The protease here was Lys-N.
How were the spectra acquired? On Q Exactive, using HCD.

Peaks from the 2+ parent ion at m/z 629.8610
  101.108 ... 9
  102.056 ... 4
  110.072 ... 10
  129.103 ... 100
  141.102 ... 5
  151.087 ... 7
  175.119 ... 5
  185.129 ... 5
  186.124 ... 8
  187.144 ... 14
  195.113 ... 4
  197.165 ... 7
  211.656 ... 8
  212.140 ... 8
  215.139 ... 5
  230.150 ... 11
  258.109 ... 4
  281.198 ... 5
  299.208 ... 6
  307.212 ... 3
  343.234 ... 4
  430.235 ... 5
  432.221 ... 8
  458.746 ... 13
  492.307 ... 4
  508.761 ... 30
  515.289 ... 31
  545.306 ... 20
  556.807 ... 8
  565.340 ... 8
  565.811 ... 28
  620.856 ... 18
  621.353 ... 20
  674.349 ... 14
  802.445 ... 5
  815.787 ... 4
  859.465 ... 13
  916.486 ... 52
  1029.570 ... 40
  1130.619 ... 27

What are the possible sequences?
  KTLGGKEIRQE [confident, 99%]

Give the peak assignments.
a1 (101.108); Imm-E (102.056); internal GK (186.124); internal TL-CO (187.144); b2-H2O (212.140); internal TL (215.139); b2 (230.150); y2-H2O (258.109); b3 (343.234); y7++ (430.235); y3 (432.221); y8++ (458.746); b9++ (492.307); y9++ (515.289); y4 (545.306); y10-H2O++ (556.807); y10++ (565.811); parent-H2O++ (620.856); parent-NH3++ (621.353); y5 (674.349); y6 (802.445); y7 (859.465); y8 (916.486); y9 (1029.570); y10 (1130.619)